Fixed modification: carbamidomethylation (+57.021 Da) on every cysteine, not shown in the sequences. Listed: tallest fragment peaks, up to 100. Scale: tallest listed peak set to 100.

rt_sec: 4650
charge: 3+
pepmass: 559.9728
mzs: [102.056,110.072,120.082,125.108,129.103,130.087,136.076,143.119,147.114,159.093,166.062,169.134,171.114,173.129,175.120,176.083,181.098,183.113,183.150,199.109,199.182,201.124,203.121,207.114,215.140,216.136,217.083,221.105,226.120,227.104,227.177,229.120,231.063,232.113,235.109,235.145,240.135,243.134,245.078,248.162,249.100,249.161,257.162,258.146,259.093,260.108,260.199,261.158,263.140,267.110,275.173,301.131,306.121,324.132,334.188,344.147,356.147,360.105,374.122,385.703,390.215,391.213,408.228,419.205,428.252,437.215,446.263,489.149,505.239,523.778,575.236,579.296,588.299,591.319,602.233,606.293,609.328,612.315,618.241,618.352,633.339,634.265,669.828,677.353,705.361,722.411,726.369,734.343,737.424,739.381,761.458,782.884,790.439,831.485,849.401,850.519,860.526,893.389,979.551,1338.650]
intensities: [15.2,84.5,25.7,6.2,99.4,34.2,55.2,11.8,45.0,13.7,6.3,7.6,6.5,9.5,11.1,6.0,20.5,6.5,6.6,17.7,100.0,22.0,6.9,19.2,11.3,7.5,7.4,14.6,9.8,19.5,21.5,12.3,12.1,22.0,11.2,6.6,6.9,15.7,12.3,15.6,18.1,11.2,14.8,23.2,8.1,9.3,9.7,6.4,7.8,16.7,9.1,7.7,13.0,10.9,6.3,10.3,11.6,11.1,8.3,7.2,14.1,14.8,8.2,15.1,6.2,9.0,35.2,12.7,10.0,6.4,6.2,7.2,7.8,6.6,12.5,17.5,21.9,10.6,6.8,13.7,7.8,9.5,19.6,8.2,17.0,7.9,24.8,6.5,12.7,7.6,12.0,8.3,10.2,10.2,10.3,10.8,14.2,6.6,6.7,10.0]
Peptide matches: {"IIIDDEELKYPTTK": "firm"}
Precursor error: +5.5 ppm | Explained intensity: 38% | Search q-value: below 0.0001 | From protein: Phospholipid/glycerol acyltransferase domain-containing protein (CAALFM_C209070CA, A0A1D8PIC6) | Organism: Candida albicans | Precursor neutral mass: 1676.897 Da | Residues whose order the peaks leave open: D5-E6, E7-L8, P11-T12
Ion assignments: 102.056 immonium E, 129.103 y1-H2O, 130.087 y1-NH3, 136.076 immonium Y, 147.114 y1, 199.182 a2, 227.177 b2, 248.162 y2, 344.147 internal-IDD, 360.105 internal-DDE, 374.122 internal-DEE, 428.252 y4-H2O, 446.263 y4, 489.149 internal-DDEE, 591.319 y5-H2O, 609.328 y5, 612.315 y10^2, 669.828 y11^2, 726.369 y12^2, 737.424 y6, 979.551 y8, 1338.650 y11

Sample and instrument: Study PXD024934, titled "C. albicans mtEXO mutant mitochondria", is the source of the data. Species of origin: Candida albicans. Conditions of this sample: material: isolated mitochondria; extract: FASP trypsin digest. Proteins were digested with trypsin. Acquisition details: instrument LTQ Orbitrap Elite, fragmentation HCD.